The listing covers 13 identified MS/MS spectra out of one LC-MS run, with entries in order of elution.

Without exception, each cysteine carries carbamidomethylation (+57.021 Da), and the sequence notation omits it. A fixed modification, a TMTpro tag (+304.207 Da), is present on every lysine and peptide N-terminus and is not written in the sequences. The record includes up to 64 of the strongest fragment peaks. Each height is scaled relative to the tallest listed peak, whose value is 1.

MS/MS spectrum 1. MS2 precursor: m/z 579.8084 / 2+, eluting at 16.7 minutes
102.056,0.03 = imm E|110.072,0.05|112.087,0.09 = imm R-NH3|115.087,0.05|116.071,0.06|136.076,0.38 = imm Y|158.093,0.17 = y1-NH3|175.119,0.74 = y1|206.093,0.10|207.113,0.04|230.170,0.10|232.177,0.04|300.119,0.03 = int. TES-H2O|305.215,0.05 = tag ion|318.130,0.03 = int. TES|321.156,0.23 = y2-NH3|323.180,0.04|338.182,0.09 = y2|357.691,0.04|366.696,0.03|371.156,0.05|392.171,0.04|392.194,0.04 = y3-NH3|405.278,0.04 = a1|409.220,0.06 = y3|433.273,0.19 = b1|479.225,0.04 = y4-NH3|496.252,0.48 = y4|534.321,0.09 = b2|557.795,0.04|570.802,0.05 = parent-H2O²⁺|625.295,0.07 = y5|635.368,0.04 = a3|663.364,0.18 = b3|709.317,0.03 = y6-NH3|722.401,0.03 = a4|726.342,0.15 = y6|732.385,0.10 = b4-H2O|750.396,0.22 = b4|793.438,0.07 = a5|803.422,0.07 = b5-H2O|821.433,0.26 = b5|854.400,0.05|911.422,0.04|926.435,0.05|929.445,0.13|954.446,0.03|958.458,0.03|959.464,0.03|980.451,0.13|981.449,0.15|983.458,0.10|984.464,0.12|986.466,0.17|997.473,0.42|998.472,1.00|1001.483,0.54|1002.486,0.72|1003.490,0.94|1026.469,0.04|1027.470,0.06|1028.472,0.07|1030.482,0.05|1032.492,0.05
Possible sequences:
#1 QTESAYR (confidence 0.99)
Bonds covered: 6 of 6 | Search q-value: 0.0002

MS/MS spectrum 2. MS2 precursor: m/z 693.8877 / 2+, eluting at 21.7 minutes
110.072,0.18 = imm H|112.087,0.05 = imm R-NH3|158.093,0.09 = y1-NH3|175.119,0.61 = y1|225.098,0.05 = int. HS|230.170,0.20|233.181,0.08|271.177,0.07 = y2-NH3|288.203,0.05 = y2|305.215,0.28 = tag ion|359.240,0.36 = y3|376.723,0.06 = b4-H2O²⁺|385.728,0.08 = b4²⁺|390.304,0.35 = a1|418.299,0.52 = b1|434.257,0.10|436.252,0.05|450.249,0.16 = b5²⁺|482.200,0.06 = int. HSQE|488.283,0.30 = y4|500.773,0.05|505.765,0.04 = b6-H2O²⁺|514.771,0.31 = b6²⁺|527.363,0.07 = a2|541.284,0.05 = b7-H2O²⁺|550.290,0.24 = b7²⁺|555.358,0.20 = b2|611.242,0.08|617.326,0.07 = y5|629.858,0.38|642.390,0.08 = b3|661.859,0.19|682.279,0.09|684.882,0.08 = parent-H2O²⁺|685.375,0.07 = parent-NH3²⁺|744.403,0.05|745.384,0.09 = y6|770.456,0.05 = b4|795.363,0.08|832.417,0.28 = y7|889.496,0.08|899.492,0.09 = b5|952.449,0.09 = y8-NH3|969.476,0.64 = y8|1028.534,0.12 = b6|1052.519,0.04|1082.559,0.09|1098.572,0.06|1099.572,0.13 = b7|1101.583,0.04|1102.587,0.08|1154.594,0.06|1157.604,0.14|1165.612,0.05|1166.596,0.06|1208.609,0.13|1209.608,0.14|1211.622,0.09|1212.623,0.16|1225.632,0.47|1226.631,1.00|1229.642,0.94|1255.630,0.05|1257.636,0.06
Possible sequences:
#1 IHSQEEALR (confidence 0.99)
Bonds covered: 8 of 8 | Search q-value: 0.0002

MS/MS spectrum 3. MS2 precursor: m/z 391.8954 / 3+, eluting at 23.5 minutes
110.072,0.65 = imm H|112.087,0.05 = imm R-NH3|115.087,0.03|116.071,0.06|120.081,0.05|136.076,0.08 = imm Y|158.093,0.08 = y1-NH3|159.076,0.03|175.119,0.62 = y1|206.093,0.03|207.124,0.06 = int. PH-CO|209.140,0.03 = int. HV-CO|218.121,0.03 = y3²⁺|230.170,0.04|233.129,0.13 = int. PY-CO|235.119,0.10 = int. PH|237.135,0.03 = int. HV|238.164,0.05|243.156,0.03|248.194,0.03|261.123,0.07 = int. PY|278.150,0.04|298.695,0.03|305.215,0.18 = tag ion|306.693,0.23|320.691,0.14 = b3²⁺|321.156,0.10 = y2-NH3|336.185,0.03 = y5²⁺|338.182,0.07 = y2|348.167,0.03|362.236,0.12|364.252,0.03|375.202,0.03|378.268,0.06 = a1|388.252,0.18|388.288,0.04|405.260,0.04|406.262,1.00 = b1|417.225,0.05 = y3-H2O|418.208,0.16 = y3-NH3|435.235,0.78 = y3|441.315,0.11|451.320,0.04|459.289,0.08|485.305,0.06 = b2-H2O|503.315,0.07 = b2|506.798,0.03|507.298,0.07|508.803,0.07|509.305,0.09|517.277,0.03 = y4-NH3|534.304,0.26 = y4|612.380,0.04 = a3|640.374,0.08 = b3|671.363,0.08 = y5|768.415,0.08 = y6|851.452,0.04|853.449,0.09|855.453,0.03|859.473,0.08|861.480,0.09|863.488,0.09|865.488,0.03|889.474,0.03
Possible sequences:
#1 TPHVPYR (confidence 0.99)
Bonds covered: 6 of 6 | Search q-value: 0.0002

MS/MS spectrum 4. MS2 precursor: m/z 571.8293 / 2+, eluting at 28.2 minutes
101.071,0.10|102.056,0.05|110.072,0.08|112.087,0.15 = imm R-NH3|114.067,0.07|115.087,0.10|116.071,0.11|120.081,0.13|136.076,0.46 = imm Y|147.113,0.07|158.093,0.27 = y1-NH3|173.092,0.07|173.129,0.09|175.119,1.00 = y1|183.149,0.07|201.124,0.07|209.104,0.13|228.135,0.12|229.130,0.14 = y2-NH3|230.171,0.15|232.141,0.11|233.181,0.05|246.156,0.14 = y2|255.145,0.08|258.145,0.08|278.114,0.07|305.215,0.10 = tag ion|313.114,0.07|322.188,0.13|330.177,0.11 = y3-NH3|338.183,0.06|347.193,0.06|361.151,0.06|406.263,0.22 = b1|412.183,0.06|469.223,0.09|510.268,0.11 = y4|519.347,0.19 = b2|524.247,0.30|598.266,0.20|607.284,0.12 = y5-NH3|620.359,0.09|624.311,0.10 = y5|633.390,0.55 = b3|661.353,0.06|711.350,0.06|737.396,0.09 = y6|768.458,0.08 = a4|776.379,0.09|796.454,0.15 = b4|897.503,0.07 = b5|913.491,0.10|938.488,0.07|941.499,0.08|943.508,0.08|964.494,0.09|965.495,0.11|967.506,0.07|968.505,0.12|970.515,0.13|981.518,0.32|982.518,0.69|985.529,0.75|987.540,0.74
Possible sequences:
#1 TLNYTAR (confidence 0.99)
Bonds covered: 6 of 6 | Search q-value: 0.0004

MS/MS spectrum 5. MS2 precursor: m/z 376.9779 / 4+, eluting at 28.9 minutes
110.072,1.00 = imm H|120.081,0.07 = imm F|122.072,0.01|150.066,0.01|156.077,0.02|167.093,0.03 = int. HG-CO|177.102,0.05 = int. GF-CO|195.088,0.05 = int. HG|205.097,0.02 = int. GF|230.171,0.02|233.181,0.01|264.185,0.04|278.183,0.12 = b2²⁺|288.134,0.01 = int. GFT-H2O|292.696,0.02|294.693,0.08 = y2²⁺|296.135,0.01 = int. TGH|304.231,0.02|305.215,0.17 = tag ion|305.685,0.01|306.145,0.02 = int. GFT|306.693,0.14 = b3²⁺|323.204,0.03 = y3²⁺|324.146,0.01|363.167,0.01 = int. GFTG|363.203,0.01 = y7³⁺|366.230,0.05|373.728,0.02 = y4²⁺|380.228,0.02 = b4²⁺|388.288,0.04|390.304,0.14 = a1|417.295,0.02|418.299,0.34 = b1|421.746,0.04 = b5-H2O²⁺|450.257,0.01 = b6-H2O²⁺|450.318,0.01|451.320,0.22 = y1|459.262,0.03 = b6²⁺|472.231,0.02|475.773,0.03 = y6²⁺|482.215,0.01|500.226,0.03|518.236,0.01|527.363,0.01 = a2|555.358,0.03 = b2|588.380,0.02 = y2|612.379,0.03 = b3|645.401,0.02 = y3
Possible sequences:
#1 LHGFTGHK (confidence 0.99)
Bonds covered: 7 of 7 | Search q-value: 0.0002

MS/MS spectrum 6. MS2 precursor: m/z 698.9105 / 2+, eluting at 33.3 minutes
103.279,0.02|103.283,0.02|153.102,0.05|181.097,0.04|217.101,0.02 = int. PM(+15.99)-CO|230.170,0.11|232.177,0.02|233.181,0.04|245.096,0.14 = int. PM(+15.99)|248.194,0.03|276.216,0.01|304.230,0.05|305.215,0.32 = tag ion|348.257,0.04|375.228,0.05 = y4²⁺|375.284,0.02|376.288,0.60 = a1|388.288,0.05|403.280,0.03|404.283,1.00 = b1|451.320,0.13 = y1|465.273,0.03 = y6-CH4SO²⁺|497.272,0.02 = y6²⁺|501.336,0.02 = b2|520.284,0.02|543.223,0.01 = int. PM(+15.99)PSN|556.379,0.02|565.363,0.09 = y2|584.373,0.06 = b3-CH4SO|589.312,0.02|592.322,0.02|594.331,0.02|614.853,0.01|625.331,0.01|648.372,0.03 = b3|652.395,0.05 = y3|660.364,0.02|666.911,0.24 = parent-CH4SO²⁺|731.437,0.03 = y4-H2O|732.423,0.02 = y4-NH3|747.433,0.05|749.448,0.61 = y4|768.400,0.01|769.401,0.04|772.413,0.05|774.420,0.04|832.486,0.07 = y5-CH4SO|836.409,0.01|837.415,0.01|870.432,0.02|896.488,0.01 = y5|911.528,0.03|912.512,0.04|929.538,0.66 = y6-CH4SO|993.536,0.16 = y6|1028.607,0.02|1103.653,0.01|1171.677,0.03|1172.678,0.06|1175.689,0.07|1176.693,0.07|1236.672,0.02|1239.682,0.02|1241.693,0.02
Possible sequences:
#1 VPM(+15.99)PSNK (confidence 0.99)
Bonds covered: 6 of 6 | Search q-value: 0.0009

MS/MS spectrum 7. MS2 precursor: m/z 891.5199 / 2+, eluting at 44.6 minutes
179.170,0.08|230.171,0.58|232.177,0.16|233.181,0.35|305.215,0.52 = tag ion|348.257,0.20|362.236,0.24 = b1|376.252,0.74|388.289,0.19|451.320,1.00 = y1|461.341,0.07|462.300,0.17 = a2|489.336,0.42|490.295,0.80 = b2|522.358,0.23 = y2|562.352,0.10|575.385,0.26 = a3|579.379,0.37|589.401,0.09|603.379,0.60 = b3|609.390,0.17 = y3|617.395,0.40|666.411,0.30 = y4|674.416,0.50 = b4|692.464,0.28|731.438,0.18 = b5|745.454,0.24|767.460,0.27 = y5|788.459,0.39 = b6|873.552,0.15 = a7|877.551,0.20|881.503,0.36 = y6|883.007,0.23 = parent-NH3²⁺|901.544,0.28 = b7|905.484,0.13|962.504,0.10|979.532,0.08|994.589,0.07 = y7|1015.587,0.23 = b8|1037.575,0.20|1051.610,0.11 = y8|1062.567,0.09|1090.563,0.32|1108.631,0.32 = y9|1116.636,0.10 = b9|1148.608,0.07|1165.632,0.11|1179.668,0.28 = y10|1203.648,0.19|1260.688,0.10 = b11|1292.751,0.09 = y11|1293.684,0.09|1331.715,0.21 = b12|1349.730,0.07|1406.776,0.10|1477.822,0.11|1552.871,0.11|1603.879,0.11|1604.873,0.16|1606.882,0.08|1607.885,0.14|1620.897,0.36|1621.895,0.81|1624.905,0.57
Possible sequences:
#1 GQIAGGINTGSAK (confidence 0.99)
Bonds covered: 12 of 12 | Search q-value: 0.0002

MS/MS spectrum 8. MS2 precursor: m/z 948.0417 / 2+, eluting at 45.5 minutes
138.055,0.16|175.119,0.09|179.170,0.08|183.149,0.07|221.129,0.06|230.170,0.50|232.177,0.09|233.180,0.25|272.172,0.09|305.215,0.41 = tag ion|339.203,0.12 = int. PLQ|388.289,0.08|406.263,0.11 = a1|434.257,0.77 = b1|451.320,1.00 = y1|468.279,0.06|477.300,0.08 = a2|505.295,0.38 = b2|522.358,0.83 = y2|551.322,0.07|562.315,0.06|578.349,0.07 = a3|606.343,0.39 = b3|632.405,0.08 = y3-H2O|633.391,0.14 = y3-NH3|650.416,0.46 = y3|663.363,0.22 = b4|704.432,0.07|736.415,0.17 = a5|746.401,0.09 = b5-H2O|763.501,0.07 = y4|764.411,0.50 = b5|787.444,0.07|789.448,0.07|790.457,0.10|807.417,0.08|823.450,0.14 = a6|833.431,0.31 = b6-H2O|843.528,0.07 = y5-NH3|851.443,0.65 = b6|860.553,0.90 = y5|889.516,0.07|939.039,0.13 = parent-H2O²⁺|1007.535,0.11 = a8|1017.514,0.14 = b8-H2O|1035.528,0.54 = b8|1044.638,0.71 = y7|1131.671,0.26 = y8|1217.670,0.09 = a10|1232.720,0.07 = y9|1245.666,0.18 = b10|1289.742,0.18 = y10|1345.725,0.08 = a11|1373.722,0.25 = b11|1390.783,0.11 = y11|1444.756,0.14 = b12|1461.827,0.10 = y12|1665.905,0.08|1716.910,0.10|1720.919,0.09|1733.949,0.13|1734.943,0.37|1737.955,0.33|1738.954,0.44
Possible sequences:
#1 EATGTSPSPLQAK (confidence 0.99)
Bonds covered: 11 of 12 | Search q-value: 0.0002

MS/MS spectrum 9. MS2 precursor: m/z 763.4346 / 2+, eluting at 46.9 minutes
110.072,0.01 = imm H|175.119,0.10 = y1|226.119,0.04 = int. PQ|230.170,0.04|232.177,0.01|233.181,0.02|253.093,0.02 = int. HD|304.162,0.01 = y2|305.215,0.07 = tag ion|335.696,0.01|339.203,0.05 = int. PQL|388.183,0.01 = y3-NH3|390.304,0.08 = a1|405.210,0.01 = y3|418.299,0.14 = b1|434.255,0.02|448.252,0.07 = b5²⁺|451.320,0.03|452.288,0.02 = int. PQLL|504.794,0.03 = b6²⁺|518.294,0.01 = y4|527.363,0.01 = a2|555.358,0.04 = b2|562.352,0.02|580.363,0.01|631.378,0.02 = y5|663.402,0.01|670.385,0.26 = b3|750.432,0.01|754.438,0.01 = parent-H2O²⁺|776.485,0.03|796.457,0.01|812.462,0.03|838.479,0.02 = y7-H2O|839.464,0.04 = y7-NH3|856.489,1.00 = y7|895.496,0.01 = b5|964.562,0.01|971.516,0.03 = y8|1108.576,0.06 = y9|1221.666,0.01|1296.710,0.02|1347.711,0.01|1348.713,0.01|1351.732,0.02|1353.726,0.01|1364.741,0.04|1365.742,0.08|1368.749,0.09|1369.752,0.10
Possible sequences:
#1 IHDPQLLTER (confidence 0.99)
Bonds covered: 8 of 9 | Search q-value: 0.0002

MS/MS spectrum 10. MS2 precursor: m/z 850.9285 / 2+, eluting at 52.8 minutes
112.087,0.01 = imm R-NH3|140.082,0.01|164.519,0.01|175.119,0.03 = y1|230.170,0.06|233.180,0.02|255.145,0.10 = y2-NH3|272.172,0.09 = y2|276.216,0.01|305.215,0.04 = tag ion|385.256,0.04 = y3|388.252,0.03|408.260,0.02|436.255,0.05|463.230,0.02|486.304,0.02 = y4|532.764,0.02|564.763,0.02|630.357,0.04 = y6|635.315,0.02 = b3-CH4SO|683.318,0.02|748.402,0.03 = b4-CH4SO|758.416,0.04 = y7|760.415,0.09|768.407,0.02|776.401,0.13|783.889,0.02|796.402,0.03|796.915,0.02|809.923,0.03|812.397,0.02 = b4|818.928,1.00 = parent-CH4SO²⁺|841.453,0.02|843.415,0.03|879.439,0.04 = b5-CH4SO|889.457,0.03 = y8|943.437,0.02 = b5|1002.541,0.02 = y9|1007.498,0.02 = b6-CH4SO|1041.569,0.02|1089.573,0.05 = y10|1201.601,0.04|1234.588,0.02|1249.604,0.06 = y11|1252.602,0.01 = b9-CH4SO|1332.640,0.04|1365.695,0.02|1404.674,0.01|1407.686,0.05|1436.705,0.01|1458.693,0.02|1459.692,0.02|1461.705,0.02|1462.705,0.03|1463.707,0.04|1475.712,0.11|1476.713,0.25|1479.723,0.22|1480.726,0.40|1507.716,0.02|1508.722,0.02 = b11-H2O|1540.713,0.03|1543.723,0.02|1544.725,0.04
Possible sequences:
#1 M(+15.99)CSLMQGSTLPR (confidence 0.99)
Bonds covered: 10 of 11 | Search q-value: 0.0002

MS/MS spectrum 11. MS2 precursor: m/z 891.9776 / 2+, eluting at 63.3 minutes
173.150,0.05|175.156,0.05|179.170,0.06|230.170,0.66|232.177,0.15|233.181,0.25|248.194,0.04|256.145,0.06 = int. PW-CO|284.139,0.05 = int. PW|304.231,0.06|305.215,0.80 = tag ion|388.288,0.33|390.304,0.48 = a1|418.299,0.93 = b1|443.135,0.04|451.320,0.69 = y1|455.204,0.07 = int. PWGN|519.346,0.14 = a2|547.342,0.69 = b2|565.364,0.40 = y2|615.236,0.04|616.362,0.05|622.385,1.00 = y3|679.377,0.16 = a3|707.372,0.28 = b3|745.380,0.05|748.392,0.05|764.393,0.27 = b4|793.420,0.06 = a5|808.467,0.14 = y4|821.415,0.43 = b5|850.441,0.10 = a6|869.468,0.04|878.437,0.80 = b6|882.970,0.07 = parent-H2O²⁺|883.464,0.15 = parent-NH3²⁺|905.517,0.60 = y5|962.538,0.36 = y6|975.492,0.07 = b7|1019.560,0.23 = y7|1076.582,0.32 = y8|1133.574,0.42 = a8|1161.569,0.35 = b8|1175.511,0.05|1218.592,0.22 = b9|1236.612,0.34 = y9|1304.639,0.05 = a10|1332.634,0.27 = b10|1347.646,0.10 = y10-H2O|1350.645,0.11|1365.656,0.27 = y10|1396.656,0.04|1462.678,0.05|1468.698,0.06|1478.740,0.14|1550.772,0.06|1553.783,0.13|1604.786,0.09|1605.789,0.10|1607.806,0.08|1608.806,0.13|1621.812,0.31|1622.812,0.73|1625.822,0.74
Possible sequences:
#1 LECGGGPWGNK (confidence 0.99)
Bonds covered: 10 of 10 | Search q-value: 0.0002

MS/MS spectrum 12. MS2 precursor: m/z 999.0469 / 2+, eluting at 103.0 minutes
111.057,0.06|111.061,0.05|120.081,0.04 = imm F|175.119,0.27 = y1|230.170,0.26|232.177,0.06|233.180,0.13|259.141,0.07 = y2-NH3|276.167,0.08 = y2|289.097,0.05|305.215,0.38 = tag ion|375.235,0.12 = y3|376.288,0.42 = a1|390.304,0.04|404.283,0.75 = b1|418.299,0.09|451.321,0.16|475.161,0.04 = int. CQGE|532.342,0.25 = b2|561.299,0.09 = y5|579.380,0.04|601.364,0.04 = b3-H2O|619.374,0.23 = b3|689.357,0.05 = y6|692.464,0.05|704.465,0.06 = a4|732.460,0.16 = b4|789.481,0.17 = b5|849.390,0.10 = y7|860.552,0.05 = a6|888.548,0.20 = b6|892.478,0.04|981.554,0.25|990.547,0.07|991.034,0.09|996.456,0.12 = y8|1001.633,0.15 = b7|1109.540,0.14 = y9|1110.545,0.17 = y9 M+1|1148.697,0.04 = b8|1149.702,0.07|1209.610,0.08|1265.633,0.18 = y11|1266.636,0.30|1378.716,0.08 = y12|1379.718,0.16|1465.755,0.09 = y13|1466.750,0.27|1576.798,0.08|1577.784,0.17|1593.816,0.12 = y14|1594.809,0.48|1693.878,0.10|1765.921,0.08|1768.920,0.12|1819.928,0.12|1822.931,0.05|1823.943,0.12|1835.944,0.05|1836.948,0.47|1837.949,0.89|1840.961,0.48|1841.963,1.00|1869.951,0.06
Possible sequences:
#1 VQSLGVLFCQGEVTR (confidence 0.99)
Bonds covered: 13 of 14 | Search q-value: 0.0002

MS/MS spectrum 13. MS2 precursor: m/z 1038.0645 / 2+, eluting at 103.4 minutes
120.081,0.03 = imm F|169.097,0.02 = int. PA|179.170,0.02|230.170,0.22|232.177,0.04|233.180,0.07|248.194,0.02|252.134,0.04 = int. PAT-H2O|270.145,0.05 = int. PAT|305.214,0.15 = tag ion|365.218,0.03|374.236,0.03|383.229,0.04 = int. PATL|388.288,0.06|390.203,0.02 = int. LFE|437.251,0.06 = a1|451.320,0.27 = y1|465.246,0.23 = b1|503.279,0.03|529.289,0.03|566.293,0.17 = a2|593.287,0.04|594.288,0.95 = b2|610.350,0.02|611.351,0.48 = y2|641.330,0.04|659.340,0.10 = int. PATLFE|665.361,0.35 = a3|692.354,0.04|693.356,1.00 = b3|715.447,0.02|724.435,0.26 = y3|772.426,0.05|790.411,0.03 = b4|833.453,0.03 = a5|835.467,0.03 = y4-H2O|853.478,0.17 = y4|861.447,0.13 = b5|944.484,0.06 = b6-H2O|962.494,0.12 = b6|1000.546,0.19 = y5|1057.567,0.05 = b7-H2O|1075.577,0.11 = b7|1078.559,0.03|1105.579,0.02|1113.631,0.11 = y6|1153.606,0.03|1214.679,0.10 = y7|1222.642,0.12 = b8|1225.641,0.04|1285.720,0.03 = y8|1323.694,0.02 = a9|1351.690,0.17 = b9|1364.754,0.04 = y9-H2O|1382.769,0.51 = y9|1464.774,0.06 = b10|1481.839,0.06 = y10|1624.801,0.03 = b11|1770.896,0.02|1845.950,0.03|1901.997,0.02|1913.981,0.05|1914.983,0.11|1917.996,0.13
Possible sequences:
#1 CEVPATLFEICK (confidence 0.99)
Bonds covered: 11 of 11 | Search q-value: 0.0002

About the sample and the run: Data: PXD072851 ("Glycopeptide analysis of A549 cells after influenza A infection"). The sample: organism: Homo sapiens; influenza A virus; strain: A549; material: cells; fraction: F13. For digestion, trypsin was used. Fragmentation method: HCD.